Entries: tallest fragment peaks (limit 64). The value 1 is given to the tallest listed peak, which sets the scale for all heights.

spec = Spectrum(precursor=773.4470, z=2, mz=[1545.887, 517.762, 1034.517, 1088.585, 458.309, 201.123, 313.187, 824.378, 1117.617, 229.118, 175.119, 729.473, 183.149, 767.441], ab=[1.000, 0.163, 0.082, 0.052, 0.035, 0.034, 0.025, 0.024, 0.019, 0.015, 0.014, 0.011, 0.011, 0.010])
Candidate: AAVAVPNRPPDAVLR (good)
Modifications: none; Chemical formula: C68H116N22O19; Theoretical neutral mass: 1544.8787 Da; Precursor error: +0.5 ppm; Matched intensity: 77%; Cleavages seen: 4 of 14; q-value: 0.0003; Source protein: Peroxisomal multifunctional enzyme type 2 (Hsd17b4, P51660); Location: 479-493
Interpreted peaks:
175.119: y1
313.187: b4
458.309: y4
767.441: y7
1088.585: b11
1117.617: y10-NH3
1545.887: precursor

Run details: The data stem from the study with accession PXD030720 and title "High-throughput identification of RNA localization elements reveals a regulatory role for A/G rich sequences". Organism: Mus musculus. Recorded for this sample: material: RNA pull-down eluate from differentiated neuronal cell lysate; extract: desthiobiotinylated RNA affinity purification. Cleavage enzyme: trypsin. MS used: Q Exactive HF. Multiply charged fragments may be listed at their singly charged m/z, since the data were charge-deconvoluted.